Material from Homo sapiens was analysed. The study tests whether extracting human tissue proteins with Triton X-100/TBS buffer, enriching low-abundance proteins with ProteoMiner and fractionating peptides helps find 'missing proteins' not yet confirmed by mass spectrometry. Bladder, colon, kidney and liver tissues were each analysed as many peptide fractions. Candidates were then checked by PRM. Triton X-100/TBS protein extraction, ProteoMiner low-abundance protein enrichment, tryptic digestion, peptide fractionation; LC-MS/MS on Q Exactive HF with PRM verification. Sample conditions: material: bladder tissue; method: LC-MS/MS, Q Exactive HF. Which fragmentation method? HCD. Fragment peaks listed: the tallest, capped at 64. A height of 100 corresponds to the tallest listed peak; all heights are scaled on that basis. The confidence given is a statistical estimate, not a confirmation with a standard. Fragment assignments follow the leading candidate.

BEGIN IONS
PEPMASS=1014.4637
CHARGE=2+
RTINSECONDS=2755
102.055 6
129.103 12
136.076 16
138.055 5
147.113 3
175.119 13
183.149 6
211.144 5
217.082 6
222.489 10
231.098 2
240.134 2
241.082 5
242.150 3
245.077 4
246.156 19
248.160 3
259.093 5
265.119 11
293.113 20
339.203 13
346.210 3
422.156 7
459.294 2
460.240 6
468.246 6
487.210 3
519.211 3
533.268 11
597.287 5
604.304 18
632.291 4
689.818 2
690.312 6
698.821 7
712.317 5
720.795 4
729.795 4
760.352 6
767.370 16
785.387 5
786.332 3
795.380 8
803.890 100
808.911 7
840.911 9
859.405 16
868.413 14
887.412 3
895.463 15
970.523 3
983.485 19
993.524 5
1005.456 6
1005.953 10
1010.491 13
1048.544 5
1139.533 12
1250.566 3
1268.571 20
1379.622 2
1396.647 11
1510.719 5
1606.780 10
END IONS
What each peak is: y1 +R 175.119, y2 +A 246.156, y5 +SAE 533.268, y6 +A 604.304, y7 +Y 767.370, y8 +K 895.463, y9 +D 1010.491, y10 +E 1139.533, y11 +E 1268.571, y12 +Q 1396.647, y12(2+) 698.821, y14 +PL 1606.780, y14(2+) 803.890, y15(2+) +E 868.413, b2 +YE 293.113, b3 +E 422.156, b4 +P 519.211, b5 +L 632.291, b6 +Q 760.352, y11-H2O 1250.566, y12-H2O(2+) 689.818, y12-NH3(2+) 690.312, y14-NH3(2+) 795.380, y15-H2O(2+) 859.405, a2 265.119, precursor-H2O(2+) 1005.456, precursor-NH3(2+) 1005.953, internal-PL-CO 183.149, internal-PL 211.144, internal-ED-CO 217.082, internal-EE-CO 231.098, internal-EE-H2O 241.082, internal-LQ 242.150, internal-ED 245.077, internal-EE 259.093, internal-PLQ 339.203, internal-EPLQ 468.246, internal-PLQEE 597.287, internal-PLQEED 712.317, imm. E 102.055, imm. Y 136.076
Peptide candidates: {"YEEPLQEEDKYASAEAR": "99%"}
Formula: C87H130N22O34; Observed mass: 2026.913 Da